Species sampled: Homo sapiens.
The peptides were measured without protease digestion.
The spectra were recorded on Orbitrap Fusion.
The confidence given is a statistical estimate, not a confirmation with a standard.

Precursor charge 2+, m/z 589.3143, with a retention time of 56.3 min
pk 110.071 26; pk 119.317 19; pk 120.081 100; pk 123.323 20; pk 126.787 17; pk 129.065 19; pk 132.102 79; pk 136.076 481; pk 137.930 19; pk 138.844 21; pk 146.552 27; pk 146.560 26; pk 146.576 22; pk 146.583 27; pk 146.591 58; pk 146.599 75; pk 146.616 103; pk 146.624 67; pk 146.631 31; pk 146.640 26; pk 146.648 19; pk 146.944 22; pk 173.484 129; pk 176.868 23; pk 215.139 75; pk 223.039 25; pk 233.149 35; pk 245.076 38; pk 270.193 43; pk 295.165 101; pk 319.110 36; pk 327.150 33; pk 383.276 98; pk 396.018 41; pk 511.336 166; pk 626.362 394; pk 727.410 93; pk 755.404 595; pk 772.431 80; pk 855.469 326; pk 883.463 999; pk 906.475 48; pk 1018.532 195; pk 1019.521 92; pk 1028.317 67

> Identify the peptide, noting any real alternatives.
RILQDEQYL 99%

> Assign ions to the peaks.
| m/z | ion |
|---|---|
| 132.102 | y1 |
| 136.076 | Y immonium |
| 245.076 | DE internal |
| 270.193 | b2 |
| 295.165 | y2 |
| 383.276 | b3 |
| 511.336 | b4 |
| 626.362 | b5 |
| 727.410 | a6 |
| 755.404 | b6 |
| 855.469 | a7 |
| 883.463 | b7 |